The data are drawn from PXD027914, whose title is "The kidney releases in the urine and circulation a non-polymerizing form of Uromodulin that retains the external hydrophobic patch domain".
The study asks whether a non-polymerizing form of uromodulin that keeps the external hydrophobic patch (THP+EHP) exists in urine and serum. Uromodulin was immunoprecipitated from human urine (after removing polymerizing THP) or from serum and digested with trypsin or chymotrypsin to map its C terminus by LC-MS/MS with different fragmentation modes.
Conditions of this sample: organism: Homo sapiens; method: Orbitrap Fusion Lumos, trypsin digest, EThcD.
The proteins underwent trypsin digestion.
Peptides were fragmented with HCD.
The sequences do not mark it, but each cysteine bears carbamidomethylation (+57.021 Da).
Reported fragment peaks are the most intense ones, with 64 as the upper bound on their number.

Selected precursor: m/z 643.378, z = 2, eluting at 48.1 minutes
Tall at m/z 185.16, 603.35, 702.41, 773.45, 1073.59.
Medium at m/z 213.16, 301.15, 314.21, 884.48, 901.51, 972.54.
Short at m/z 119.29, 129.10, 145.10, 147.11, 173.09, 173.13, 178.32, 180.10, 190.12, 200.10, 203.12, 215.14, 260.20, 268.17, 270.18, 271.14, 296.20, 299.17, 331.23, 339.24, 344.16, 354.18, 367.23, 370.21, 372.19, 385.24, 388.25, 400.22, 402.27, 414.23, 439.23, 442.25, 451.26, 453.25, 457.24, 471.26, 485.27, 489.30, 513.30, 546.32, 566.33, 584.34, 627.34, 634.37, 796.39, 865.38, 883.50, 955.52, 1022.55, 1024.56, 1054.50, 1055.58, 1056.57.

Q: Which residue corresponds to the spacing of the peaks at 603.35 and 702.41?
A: The spacing of 99.06 matches valine (V), whose residue mass is 99.07.

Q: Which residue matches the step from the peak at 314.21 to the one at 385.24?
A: Observed difference: 71.03. Matching residue: alanine (A). Residue mass: 71.04.

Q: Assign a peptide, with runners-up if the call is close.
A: VITAQAVGGTGALK (99%)

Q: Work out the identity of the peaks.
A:
ion	m/z
y1	147.11
y2	260.20
y3	331.23
y4	388.25
y5	489.30
y6	546.32
y7	603.35
y8	702.41
y9	773.45
y10	901.51
y10++	451.26
y11	972.54
y12	1073.59
b2	213.16
b3	314.21
b4	385.24
b5	513.30
b6	584.34
b11	955.52
y1-H2O	129.10
y10-H2O	883.50
y10-NH3	884.48
y10-H2O++	442.25
y12-H2O	1055.58
y12-NH3	1056.57
b3-H2O	296.20
b4-H2O	367.23
b6-H2O	566.33
a2	185.16
prec-H2O++	634.37
internal-TA-CO	145.10
internal-TA	173.09
internal-AQ	200.10
internal-IT	215.14
internal-AQA	271.14
internal-QAV	299.17
internal-TAQ	301.15
internal-AQAV	370.21
internal-TAQA	372.19
internal-ITAQ	414.23